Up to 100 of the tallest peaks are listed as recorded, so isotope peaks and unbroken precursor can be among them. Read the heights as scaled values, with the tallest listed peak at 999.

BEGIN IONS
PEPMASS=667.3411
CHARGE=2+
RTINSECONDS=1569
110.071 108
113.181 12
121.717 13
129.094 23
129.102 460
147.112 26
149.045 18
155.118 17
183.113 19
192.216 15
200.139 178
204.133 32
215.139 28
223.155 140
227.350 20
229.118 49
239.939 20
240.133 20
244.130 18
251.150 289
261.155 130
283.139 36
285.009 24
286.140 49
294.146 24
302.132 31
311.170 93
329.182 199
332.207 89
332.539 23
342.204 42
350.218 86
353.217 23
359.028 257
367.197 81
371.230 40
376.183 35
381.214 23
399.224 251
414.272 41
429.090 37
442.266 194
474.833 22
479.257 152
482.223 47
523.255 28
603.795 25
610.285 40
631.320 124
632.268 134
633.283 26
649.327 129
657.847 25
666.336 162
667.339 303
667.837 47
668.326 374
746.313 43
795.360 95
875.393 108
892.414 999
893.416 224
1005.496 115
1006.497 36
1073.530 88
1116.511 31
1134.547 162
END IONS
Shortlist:
1. AKELPGQSFDNK, probability 99%
PTMs: none | Intensity explained: 57% | Bonds covered: 9 of 11 | Protein: Chordin-like protein 1 (CHRDL1, Q9BU40) | Organism: Homo sapiens
Ion assignments: 147.112 y1+, 261.155 y2+, 376.183 y3+, 523.255 y4+, 610.285 y5+, 795.360 y7+, 892.414 y8+, 1005.496 y9+, 1134.547 y10+, 200.139 b2+, 329.182 b3+, 442.266 b4+, 1073.530 b10+, 129.102 y1-H2O+, 244.130 y2-NH3+, 875.393 y8-NH3+, 1116.511 y10-H2O+, 183.113 b2-NH3+, 311.170 b3-H2O+, 414.272 a4+, 667.339 prec++, 283.139 internal PGQ, 353.217 internal KEL-H2O, 371.230 internal KEL, 632.268 internal PGQSFD, 667.837 prec++ M+1, 893.416 y8+ M+1, 1006.497 y9+ M+1

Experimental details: Species sampled: Homo sapiens. Peptides were generated by digestion with trypsin. The experiment used HCD for fragmentation.